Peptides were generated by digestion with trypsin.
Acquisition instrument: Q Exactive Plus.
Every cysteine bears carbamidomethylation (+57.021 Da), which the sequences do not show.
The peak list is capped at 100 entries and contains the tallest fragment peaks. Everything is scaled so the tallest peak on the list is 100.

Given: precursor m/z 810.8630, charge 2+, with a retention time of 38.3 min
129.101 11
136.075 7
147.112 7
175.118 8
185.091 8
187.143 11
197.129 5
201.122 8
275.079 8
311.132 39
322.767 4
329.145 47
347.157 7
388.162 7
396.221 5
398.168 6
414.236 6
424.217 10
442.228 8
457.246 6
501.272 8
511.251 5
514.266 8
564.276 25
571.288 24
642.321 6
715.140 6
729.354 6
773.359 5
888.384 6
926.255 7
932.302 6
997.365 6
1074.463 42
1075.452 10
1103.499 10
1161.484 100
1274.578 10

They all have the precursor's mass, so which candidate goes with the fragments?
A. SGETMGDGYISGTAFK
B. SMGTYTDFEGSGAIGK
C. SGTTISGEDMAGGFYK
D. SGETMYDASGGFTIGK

The answer is C.

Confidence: secure
Annotated peaks: y1-H2O (129.101), imm. Y (136.075), y1 (147.112), internal IS (201.122), b4-H2O (329.145), b4 (347.157), b5-H2O (442.228), y3 (457.246), y4 (514.266), y5 (571.288), y6 (642.321), y7 (773.359), y8 (888.384), y10 (1074.463), y11 (1161.484), y12 (1274.578)